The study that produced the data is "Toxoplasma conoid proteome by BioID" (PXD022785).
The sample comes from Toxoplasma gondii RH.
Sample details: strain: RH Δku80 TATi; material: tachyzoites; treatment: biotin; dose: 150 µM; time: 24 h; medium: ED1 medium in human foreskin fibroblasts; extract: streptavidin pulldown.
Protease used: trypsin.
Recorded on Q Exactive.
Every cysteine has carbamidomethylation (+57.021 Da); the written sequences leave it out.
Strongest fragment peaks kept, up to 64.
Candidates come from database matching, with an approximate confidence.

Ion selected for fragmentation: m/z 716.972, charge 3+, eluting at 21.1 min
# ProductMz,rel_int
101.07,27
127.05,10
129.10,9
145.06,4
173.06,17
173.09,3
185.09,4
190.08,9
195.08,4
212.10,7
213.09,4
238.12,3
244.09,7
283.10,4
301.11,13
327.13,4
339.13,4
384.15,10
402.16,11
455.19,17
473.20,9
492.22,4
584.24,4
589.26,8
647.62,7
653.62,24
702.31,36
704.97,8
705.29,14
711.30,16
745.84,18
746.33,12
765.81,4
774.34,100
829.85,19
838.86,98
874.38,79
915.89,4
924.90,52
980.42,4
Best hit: GDQTAEGSPEAAREEECGQK
Match probability: 0.90
PTMs: only the fixed ones
Bonds covered: 9 of 19
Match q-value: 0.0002
Observed mass: 2147.894 Da
Peak annotations:
101.07 immonium Q
129.10 y1-H2O
145.06 a2
173.06 b2
173.09 internal TA
185.09 internal SP
244.09 internal DQ
283.10 b3-H2O
301.11 b3
384.15 b4-H2O
402.16 b4
455.19 b5-H2O
473.20 b5
492.22 y4
584.24 b6-H2O
589.26 y10^2
702.31 y12^2
711.30 p-NH3^3
745.84 y13^2
774.34 y14^2
829.85 y15-H2O^2
838.86 y15^2
874.38 y16^2
915.89 y17-H2O^2
924.90 y17^2
980.42 y18-NH3^2